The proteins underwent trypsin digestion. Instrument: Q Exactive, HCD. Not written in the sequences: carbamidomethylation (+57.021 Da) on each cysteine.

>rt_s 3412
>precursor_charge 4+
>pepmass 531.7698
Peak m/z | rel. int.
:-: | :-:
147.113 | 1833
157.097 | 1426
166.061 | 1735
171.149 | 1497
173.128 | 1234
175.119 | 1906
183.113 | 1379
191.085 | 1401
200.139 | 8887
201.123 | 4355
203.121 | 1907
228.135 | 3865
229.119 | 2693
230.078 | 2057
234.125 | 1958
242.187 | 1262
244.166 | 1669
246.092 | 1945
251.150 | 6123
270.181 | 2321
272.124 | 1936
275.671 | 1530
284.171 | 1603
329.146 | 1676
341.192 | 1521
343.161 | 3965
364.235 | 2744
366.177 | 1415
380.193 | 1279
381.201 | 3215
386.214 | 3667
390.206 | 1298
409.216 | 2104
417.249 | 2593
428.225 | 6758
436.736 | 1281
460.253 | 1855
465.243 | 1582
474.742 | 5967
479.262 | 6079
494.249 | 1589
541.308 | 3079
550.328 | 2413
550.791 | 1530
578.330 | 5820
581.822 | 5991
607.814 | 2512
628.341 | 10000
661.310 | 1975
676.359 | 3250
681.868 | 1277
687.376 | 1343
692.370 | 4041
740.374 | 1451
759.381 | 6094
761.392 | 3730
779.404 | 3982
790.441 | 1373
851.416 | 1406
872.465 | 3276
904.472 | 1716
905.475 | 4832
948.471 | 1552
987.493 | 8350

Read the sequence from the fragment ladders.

At charge 4+, a precursor m/z of 531.7698 gives a neutral mass of 2123.050 Da.

The y series is read from the C-terminus and starts from water plus a proton (19.018):
y1 147.113: +128.095 = K
y2 284.171: +137.058 = H
y3 341.192: +57.021 = G
y4 428.225: +87.033 = S
y5 541.308: +113.083 = L/I
y6 628.341: +87.033 = S
y7 759.381: +131.040 = M
y8 872.465: +113.084 = L/I
y9 987.493: +115.028 = D
How far from the last y ion to MH+? 1136.56 = a gap that this step does not resolve

We read the b series from the N-terminus, starting from a proton (1.007):
b2 251.150: +250.143 = a gap, perhaps H + L/I
b3 364.235: +113.085 = L/I
b4 479.262: +115.027 = D
b5 578.330: +99.068 = V
b6 692.370: +114.040 = N
b7 779.404: +87.034 = S

From b 779.404, y 987.493 and the neutral mass: 358.17 = a gap that this step does not resolve

That gives (250.143 Da)LDVNS(358.17 Da)DLMSLSGHK; these steps do not settle the rest. Leu and Ile weigh the same, so both are written L.

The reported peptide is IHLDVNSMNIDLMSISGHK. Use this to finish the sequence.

250.143 Da is IH, whose residues add up to 250.143.
358.17 Da is MNI, whose residues add up to 358.167.
Total: 2123.050 Da calculated, 2123.050 Da from the precursor.

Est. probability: 99%
Fragment annotation: 147.113 is y1; 284.171 is y2; 341.192 is y3; 428.225 is y4; 541.308 is y5; 628.341 is y6; 759.381 is y7; 380.193 is y7²⁺; 872.465 is y8; 436.736 is y8²⁺; 987.493 is y9; 494.249 is y9²⁺; 550.791 is y10²⁺; 607.814 is y11²⁺; 251.150 is b2; 364.235 is b3; 479.262 is b4; 578.330 is b5; 692.370 is b6; 779.404 is b7; 390.206 is b7²⁺; 761.392 is b7-H2O; 381.201 is b7-H2O²⁺; 173.128 is internal SI-CO; 183.113 is internal SI-H2O; 200.139 is internal NI-CO; 201.123 is internal SI; 228.135 is internal NI; 229.119 is internal LD; 246.092 is internal MN; 329.146 is internal DVN; 343.161 is internal NID; 366.177 is internal HLD; 465.243 is internal HLDV